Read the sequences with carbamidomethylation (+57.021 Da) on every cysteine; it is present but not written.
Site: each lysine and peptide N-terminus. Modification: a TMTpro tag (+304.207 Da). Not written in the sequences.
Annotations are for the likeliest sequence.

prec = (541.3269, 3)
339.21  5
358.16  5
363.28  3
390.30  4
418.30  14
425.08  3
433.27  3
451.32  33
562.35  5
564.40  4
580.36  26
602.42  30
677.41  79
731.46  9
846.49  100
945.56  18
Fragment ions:
y1 451.32
y2 580.36
y3 677.41
y3²⁺ 339.21
b1 418.30
b3 602.42
b4 731.46
b5 846.49
b6 945.56
y2-H2O 562.35
a1 390.30
internal LED 358.16
Interpretation: IALEDVPEK (99%)
Calculated monoisotopic mass: 1620.9584 Da | Precursor error: +0.3 ppm | Share of listed intensity explained: 96% | Backbone bonds with an ion: 7 of 8 | Source protein: mRNA cap guanine-N(7) methyltransferase (RNMT, O43148) | Organism: Homo sapiens

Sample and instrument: Sample origin: Homo sapiens. Sample conditions: run type: fraction series; extract: whole proteome (no phospho-enrichment); tmt channels: vehicle (DMSO) or ALK inhibitor (AL1), monoculture or coculture with fibroblasts, 4 replicates each; fraction: 12. Protease for the digest: trypsin. Instrument used: Q Exactive.